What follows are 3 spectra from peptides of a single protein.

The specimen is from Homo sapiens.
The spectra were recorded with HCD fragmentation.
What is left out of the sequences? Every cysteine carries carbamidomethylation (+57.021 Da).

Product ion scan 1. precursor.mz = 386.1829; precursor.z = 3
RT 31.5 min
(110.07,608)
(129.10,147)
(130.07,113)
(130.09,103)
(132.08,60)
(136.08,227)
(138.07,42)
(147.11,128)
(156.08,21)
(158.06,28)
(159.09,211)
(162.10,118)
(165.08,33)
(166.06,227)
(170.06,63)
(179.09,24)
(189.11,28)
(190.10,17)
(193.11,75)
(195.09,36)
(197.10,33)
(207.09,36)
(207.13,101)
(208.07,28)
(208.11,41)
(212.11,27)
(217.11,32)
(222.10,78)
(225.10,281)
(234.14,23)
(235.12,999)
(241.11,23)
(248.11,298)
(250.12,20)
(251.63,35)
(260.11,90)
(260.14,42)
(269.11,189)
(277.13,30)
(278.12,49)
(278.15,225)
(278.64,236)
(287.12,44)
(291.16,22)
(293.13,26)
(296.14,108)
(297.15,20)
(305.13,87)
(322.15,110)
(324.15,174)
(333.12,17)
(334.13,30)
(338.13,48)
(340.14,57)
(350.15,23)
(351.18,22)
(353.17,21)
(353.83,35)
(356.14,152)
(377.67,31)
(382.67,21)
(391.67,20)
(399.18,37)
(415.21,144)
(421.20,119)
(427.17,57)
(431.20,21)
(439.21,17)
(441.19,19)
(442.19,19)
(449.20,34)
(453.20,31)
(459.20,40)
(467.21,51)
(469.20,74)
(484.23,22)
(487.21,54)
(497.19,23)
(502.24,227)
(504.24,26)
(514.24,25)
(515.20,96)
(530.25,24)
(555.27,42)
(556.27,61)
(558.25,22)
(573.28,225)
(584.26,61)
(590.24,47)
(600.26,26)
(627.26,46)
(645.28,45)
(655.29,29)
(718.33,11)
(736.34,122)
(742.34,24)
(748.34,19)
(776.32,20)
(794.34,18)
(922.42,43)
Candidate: PHWYASHMK
Match confidence: 0.99
Interpreted peaks:
b2 235.12
H immonium 110.07
int SH 225.10
y4 502.24
Y immonium 136.08
y2 278.15
y5 573.28
W immonium 159.09
int HM 269.11
int HW 324.15
int SHM 356.14
y1-H2O 129.10
y3 415.21
y1 147.11
y6 736.34
b3 421.20
int WY-CO 322.15
int ASH 296.14
y1-NH3 130.09
a2 207.13
b4 584.26
a4 556.27
int HWY 487.21
int ASH-H2O 278.12
int SHM-H2O 338.13
y7 922.42
y5-H2O 555.27
y2-H2O 260.14
y3²⁺ 208.11
int YASH 459.20
int SH-H2O 207.09
y4²⁺ 251.63
y8³⁺ 353.83
int SH-CO 197.10
b2-H2O 217.11
y7-NH3²⁺ 453.20
b6 742.34
y8²⁺ 530.25
int WY 350.15
int HM-CO 241.11
y4-H2O 484.23
int HWYA 558.25
y6-H2O 718.33

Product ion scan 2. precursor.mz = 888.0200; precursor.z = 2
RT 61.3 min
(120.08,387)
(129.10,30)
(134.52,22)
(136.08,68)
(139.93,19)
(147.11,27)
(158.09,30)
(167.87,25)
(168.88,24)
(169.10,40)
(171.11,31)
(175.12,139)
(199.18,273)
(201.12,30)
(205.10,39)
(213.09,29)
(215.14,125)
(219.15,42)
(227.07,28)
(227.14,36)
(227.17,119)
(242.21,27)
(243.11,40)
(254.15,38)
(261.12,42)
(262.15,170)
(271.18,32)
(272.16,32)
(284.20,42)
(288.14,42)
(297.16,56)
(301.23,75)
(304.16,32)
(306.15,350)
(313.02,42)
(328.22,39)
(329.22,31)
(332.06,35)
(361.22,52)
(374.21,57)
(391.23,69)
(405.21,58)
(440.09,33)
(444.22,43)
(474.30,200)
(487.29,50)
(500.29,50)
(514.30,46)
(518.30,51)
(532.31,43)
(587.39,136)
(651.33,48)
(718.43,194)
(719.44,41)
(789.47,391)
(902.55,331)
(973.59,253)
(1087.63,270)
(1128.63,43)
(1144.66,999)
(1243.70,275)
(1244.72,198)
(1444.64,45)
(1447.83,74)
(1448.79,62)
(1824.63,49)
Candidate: LLTGFVGNALAMLLVSR
Match confidence: 0.99
Interpreted peaks:
y11 1144.66
y7 789.47
F immonium 120.08
int TGF 306.15
y8 902.55
a2 199.18
y10 1087.63
y9 973.59
y4 474.30
y6 718.43
y2 262.15
y1 175.12
y5 587.39
int LT 215.14
b2 227.17
int TGFV 405.21
y3 361.22
y9²⁺ 487.29
b5-H2O 514.30
b5 532.31
int TGF-H2O 288.14
int GNA 243.11
int GF 205.10
b3 328.22
int LTG-H2O 254.15
int LTG 272.16
int GFV 304.16
y1-NH3 158.09

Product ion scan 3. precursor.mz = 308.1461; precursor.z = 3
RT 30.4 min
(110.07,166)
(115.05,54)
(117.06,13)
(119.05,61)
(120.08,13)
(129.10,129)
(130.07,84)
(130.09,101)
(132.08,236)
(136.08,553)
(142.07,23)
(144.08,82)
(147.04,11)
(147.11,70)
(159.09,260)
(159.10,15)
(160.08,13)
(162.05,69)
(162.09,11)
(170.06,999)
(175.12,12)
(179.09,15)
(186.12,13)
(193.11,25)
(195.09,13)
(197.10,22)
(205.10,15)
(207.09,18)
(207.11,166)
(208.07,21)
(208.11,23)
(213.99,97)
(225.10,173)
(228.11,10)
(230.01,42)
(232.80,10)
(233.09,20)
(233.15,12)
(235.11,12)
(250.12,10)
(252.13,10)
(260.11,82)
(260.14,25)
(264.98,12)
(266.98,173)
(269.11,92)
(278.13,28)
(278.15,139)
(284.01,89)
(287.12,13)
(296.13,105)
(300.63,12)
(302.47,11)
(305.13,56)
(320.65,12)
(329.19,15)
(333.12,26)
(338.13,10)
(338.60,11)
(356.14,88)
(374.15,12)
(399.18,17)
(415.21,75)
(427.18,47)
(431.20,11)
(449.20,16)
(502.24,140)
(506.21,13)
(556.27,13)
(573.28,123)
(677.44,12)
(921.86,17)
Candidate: WYASHMK
Match confidence: 0.99
Interpreted peaks:
Y immonium 136.08
W immonium 159.09
H immonium 110.07
y4 502.24
y2 278.15
y1-H2O 129.10
y5 573.28
int ASH 296.13
y1-NH3 130.09
int SHM 356.14
y3 415.21
y1 147.11
int ASHM 427.18
int ASH-H2O 278.13
y2-H2O 260.14
prec-NH3³⁺ 302.47
int SHM-H2O 338.13

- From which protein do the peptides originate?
  Prostaglandin E2 receptor EP3 subtype (PTGER3, P43115).

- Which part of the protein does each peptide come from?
  LLTGFVGNALAMLLVSR (59-75), PHWYASHMK (162-170), WYASHMK (164-170).

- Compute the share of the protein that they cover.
  The peptides include 26 of the 390 residues of the protein (7%).